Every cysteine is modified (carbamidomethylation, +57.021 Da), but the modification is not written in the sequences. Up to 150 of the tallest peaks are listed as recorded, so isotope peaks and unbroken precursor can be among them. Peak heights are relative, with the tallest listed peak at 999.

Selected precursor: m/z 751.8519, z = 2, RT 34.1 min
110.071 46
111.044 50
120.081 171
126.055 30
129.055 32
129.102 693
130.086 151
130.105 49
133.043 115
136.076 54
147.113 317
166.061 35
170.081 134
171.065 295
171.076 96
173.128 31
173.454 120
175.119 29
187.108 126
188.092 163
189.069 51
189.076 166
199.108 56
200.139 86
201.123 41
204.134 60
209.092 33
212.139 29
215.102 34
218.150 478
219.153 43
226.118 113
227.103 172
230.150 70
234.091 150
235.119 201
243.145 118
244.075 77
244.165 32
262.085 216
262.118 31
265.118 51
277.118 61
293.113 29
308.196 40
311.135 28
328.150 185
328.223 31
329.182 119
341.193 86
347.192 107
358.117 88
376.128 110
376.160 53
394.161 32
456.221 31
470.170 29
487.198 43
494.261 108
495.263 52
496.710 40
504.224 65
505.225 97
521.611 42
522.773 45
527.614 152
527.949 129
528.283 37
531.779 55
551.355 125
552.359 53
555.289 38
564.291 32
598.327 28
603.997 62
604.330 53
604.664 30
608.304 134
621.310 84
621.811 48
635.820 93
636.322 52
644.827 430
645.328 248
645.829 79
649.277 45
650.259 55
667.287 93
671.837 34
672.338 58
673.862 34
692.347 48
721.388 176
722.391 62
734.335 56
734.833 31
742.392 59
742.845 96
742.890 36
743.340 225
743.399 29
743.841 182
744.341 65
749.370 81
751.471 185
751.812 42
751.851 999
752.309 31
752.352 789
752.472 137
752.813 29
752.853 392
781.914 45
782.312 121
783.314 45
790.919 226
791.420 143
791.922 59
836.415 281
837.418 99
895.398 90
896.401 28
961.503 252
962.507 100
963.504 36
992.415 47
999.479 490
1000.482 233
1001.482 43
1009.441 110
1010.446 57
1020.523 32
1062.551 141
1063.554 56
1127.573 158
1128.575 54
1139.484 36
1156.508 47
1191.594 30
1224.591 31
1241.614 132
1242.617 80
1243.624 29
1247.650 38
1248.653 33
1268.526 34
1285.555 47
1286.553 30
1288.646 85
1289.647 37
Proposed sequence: CTNKYDLNFEAK
Estimated confidence: very strong
Modified residues: only the fixed ones
Bond coverage: 11 of 11
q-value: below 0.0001
Observed mass: 1501.689 Da
Explained peaks: 147.11 -> y(1); 218.15 -> y(2); 347.19 -> y(3); 494.26 -> y(4); 608.30 -> y(5); 721.39 -> y(6); 836.42 -> y(7); 999.48 -> y(8); 1127.57 -> y(9); 564.29 -> y(9)(2+); 1241.61 -> y(10); 621.31 -> y(10)(2+); 671.84 -> y(11)(2+); 262.09 -> b(2); 376.13 -> b(3); 504.22 -> b(4); 667.29 -> b(5); 782.31 -> b(6); 895.40 -> b(7); 1009.44 -> b(8); 505.23 -> b(8)(2+); 1156.51 -> b(9); 1285.56 -> b(10); 129.10 -> y(1)-H2O; 130.09 -> y(1)-NH3; 200.14 -> y(2)-H2O; 201.12 -> y(2)-NH3; 329.18 -> y(3)-H2O; 555.29 -> y(9)-H2O(2+); 1224.59 -> y(10)-NH3; 244.08 -> b(2)-H2O; 358.12 -> b(3)-H2O; 487.20 -> b(4)-NH3; 649.28 -> b(5)-H2O; 650.26 -> b(5)-NH3; 992.42 -> b(8)-NH3; 496.71 -> b(8)-NH3(2+); 1139.48 -> b(9)-NH3; 1268.53 -> b(10)-NH3; 133.04 -> a(1); 234.09 -> a(2); 742.85 -> p-H2O(2+); 743.34 -> p-NH3(2+); 751.85 -> p(2+); 243.15 -> int. NK; 262.12 -> int. NF; 277.12 -> int. FE; 120.08 -> imm F; 136.08 -> imm Y; 130.11 -> y(1)-H2O isotope; 219.15 -> y(2) isotope; 495.26 -> y(4) isotope; 621.81 -> y(10)(2+) isotope; 722.39 -> y(6) isotope; 743.84 -> p-NH3(2+) isotope; 744.34 -> p-NH3(2+) 2nd isotope; 752.35 -> p(2+) isotope; 752.85 -> p(2+) 2nd isotope; 783.31 -> b(6) isotope; 837.42 -> y(7) isotope; 896.40 -> b(7) isotope; 1000.48 -> y(8) isotope; 1001.48 -> y(8) 2nd isotope; 1010.45 -> b(8) isotope; 1128.58 -> y(9) isotope; 1242.62 -> y(10) isotope; 1243.62 -> y(10) 2nd isotope; 1286.55 -> b(10) isotope

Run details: The study's record names Sulfurospirillum multivorans and Sulfurospirillum cavolei NBRC 109482. Sample details: material: cells; extract: crude extract, short SDS gel cleanup. The peptides result from digestion with trypsin. Which instrument and fragmentation? Orbitrap Fusion and HCD.